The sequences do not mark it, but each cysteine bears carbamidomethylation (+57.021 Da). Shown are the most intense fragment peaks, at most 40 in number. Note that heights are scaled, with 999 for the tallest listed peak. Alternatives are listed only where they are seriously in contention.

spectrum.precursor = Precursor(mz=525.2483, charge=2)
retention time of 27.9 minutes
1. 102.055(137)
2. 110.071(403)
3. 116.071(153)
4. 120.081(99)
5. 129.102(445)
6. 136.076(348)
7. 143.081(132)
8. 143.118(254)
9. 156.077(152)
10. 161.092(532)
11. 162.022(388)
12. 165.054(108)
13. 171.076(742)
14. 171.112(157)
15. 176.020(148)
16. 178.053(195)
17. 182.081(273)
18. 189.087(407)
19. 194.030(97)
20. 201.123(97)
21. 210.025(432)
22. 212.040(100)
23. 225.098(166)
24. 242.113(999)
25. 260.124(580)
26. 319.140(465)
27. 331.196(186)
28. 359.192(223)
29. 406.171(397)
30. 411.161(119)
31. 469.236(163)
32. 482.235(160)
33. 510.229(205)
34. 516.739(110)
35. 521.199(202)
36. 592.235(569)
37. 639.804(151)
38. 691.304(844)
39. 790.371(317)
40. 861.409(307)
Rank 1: TSAVVADSHY
Posterior probability: 0.99
Competing matches: none close
Formula: C45H68N12O17
Calculated mass: 1048.4825 Da
Explained intensity: 72%
Bonds covered: 8 of 9
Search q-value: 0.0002
Protein match: Zinc finger matrin-type protein 4 (ZMAT4, Q9H898)
Stretches of unproven order: T1-S2
What each peak is: 110.071 imm(H), 136.076 imm(Y), 143.118 internal-AV-CO, 161.092 a2, 171.076 b2-H2O, 171.112 internal-AV, 182.081 y1, 189.087 b2, 225.098 internal-SH, 242.113 b3-H2O, 260.124 b3, 319.140 y2, 331.196 a4, 359.192 b4, 406.171 y3, 411.161 internal-ADSH, 516.739 precursor-NH3(2+), 521.199 y4, 592.235 y5, 691.304 y6, 790.371 y7, 861.409 y8

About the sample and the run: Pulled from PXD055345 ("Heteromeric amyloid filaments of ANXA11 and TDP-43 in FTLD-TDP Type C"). Taxonomy: Homo sapiens. The sample: material: prefrontal cortex, sarkosyl-insoluble filament extract; clinical group: FTLD-TDP type C; extract: sarkosyl-insoluble, chymotrypsin digest; fraction: 1. Enzyme used for proteolysis: chymotrypsin. Run on Q Exactive Plus, fragmented with HCD.